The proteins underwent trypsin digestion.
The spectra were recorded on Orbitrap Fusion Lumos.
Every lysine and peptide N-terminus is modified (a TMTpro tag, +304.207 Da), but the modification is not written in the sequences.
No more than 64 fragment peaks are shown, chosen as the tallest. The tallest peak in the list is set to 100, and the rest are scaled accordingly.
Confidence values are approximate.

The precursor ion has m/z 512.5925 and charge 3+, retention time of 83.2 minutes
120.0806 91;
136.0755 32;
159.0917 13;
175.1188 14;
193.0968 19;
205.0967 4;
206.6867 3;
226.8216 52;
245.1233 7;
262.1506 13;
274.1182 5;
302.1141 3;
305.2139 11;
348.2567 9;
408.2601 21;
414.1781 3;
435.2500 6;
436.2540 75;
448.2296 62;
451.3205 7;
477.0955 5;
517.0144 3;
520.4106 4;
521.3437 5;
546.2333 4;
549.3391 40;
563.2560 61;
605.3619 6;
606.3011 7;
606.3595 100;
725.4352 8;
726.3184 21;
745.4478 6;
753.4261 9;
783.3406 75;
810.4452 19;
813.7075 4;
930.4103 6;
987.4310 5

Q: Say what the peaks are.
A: 175.1188 is y1 +R; 262.1506 is y2 +S; 448.2296 is y3 +W; 563.2560 is y4 +D; 726.3184 is y5 +Y; 783.3406 is y6 +G; 930.4103 is y7 +F; 987.4310 is y8 +G; 436.2540 is b1 +M; 549.3391 is b2 +L; 606.3595 is b3 +G; 753.4261 is b4 +F; 810.4452 is b5 +G; 245.1233 is y2-NH3; 546.2333 is y4-NH3; 408.2601 is a1; 521.3437 is a2; 725.4352 is a4; 205.0967 is internal-GF; 274.1182 is internal-WS; 302.1141 is internal-DW; 120.0806 is Imm-F; 136.0755 is Imm-Y; 159.0917 is Imm-W; 305.2139 is cleaved tag

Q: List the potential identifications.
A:
1. MLGFGYDWSR [99%]

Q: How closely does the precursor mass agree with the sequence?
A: That is an error of -0.4 ppm, since the calculated m/z is 512.5927.

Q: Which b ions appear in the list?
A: b1, b2, b3, b4 and b5.

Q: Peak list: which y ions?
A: y1, y2, y3, y4, y5, y6, y7 and y8.